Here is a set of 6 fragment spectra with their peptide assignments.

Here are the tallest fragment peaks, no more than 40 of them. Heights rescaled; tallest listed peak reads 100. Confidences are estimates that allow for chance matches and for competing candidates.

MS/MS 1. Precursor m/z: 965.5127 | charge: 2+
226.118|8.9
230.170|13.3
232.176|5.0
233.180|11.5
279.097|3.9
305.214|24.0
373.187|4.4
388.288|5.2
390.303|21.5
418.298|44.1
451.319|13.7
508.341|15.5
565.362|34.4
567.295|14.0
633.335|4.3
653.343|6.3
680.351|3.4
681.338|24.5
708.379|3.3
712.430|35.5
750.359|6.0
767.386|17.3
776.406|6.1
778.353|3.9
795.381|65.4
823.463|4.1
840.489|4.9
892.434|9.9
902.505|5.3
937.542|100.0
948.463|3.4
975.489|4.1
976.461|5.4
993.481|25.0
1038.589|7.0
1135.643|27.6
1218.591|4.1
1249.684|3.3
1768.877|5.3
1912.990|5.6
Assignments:
ion	m/z
PQ internal	226.118
intact tag	305.214
PQF internal	373.187
a_1	390.303
b_1	418.298
y_1	451.319
y_2	508.341
y_3	565.362
b_2	567.295
a_3	653.343
b_3	681.338
y_4	712.430
a_4	767.386
b_4-NH3	778.353
b_4	795.381
y_5-NH3	823.463
y_5	840.489
b_5	892.434
y_6	937.542
b_6-NH3	976.461
b_6	993.481
y_7	1038.589
y_8	1135.643
b_8	1218.591
y_9	1249.684
Proposed sequence: [+304.2071]-LC[+45.9877]NNPTPQFGGK[+304.2071] (0.90)

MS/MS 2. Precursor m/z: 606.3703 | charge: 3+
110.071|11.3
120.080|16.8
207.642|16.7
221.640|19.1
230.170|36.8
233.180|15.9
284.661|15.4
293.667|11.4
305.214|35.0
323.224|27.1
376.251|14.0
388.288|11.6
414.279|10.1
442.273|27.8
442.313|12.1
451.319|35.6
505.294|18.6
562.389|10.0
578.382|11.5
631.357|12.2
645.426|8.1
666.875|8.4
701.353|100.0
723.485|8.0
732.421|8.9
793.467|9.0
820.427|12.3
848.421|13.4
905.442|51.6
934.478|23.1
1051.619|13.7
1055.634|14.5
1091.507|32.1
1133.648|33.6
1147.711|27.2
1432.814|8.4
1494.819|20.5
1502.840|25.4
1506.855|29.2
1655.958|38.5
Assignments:
ion	m/z
intact tag	305.214
b_1	376.251
y_2++	442.313
y_1	451.319
b_2	505.294
b_4	732.421
b_6	934.478
Proposed sequence: (tmtpro)-AELNSDK(tmtpro)K(tmtpro) (0.90)
PTMs: a TMTpro tag on the N-terminus, a TMTpro tag on K7 and a TMTpro tag on K8 | Formula: C61[13C]21H140N14[15N]6O24 | Error: +0.8 ppm | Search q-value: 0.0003 | Order not shown by the fragments: L3-N4, S5-D6

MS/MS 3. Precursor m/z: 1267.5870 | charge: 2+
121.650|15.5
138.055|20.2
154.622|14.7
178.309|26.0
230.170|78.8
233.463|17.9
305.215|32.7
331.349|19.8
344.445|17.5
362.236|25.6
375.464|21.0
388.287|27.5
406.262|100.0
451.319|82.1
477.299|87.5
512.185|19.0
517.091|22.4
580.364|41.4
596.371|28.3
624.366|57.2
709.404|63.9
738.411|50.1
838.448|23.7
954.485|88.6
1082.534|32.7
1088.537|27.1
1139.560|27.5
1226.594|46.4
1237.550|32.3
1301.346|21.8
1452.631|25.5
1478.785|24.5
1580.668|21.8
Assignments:
ion	m/z
intact tag	305.215
b_1	406.262
y_1	451.319
b_2	477.299
y_2	580.364
a_3	596.371
b_3	624.366
y_3	709.404
b_4	738.411
y_4	838.448
b_6	954.485
b_7	1082.534
y_6	1088.537
b_8	1139.560
b_9	1226.594
y_7	1237.550
y_10	1452.631
Proposed sequence: [+304.2071]-TAFNTDQGSAC[+45.9877]SYEEEK[+304.2071] (0.90)

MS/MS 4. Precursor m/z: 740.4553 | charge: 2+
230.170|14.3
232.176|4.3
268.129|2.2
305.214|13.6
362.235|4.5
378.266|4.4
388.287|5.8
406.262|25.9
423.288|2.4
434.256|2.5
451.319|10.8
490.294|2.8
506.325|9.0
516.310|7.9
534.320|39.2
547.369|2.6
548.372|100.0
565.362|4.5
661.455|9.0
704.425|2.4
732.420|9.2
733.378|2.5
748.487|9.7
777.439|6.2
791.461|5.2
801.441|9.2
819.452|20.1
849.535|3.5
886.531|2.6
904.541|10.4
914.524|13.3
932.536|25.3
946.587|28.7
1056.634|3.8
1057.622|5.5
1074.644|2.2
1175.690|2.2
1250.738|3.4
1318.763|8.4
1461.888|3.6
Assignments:
ion	m/z
intact tag	305.214
a_1	378.266
b_1	406.262
y_1	451.319
a_2	506.325
b_2-H2O	516.310
b_2	534.320
y_2	548.372
y_3	661.455
a_4	704.425
b_4	732.420
y_4	748.487
a_5	791.461
b_5-H2O	801.441
b_5	819.452
y_5	849.535
a_6	904.541
b_6-H2O	914.524
b_6	932.536
y_6	946.587
y_7-H2O	1056.634
y_7-NH3	1057.622
y_7	1074.644
Proposed sequence: (tmtpro)-TQPTSLPK(tmtpro) (0.99)
PTMs: a TMTpro tag on the N-terminus and a TMTpro tag on K8 | Formula: C54[13C]14H116N12[15N]4O19 | Error: +0.5 ppm | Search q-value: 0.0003 | Order not shown by the fragments: none

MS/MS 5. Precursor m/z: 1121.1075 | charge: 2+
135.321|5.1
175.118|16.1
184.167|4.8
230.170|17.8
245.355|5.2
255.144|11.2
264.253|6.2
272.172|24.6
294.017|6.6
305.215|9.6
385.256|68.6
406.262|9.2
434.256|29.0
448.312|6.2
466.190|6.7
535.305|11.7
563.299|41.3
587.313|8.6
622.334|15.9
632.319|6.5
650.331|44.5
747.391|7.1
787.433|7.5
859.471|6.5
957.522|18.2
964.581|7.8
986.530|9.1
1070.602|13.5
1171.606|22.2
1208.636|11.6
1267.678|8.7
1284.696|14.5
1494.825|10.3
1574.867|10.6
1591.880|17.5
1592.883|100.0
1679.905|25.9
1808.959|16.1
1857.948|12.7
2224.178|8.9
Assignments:
ion	m/z
y_1	175.118
y_2-NH3	255.144
y_2	272.172
intact tag	305.215
y_3	385.256
a_1	406.262
b_1	434.256
a_2	535.305
b_2	563.299
y_5	587.313
a_3	622.334
b_3-H2O	632.319
b_3	650.331
b_4	747.391
y_7	787.433
b_6	957.522
y_9	986.530
b_7	1070.602
y_11	1171.606
y_12	1284.696
y_14	1494.825
y_15-NH3	1574.867
y_15	1591.880
Proposed sequence: (tmtpro)-EESPPLIGQQATVSDIPR (0.99)
PTMs: a TMTpro tag on the N-terminus | Formula: C91[13C]7H162N24[15N]2O33 | Error: +1.4 ppm | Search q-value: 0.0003 | Order not shown by the fragments: P5-L6, G8-Q9, Q10-A11, T12-V13, S14-D15

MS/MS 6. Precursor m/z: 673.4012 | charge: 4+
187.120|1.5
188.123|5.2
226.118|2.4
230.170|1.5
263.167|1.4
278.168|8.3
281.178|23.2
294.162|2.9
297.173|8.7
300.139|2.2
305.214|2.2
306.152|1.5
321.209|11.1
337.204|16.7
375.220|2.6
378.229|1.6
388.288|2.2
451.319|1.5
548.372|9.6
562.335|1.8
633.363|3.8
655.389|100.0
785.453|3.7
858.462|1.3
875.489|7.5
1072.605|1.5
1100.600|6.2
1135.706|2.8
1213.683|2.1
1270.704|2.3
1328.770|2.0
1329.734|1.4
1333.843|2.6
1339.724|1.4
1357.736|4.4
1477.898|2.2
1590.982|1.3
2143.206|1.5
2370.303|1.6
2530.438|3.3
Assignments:
ion	m/z
intact tag	305.214
y_1	451.319
y_2	548.372
b_3	633.363
b_5-NH3	858.462
b_5	875.489
a_7	1072.605
b_7	1100.600
b_8	1213.683
b_9	1270.704
a_10	1329.734
y_6	1333.843
b_10-H2O	1339.724
b_10	1357.736
y_8	1477.898
y_9	1590.982
b_14	2143.206
Proposed sequence: (tmtpro)-RGDLEPQLGSPQQK(tmtpro)PK(tmtpro) (0.99)
PTMs: a TMTpro tag on the N-terminus, a TMTpro tag on K14 and a TMTpro tag on K16 | Formula: C100[13C]21H203N27[15N]6O34 | Error: +2.2 ppm | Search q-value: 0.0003 | Order not shown by the fragments: R1-D3, L4-E5, P6-Q7, P11-K14

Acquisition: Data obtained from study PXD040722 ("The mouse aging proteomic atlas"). The biological material was derived from Mus musculus. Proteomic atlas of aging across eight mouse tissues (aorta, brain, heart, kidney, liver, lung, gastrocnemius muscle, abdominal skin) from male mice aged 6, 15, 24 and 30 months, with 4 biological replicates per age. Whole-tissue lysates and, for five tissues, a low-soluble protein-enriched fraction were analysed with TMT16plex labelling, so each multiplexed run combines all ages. Proteins were digested with trypsin. Spectrometer: Orbitrap Fusion Lumos.